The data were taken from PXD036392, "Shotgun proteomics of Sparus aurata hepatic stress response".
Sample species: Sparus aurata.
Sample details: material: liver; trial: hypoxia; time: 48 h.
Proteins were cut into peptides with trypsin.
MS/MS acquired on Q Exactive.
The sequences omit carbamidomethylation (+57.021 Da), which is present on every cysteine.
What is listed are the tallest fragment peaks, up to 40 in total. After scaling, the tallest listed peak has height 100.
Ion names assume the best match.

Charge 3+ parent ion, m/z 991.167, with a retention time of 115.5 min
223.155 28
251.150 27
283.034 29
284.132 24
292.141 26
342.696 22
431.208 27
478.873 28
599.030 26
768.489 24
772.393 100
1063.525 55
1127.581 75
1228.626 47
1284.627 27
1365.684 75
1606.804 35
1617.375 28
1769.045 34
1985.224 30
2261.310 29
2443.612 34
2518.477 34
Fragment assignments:
772.393	y7
1127.581	y11
1228.626	y12 +T
1365.684	y13 +H
292.141	b3 +GPH
1063.525	b11
1606.804	b15
223.155	internal HL-CO
251.150	internal HL
431.208	internal PFW
Best candidate: GPHLSQTDGGIPFWIHTGNAIPSADQVR
Conf.: 0.60